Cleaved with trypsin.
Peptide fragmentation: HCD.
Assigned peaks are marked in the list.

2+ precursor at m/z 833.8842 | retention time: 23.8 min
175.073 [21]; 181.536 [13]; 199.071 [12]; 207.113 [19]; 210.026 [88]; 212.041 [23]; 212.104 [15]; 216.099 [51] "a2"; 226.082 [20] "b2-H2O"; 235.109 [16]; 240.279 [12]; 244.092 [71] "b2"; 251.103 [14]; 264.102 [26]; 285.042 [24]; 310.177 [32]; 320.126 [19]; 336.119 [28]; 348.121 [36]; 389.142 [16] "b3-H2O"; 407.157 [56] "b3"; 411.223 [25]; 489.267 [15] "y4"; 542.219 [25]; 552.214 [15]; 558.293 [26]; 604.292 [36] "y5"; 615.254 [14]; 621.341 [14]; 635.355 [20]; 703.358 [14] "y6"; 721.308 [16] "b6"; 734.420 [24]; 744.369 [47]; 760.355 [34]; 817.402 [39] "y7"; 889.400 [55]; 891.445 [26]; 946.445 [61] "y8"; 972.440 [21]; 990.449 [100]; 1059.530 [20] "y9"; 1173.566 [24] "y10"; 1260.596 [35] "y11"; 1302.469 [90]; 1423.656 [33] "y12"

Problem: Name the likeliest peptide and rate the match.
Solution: NEYSNLENVDNEVK
Conf.: very high, 99%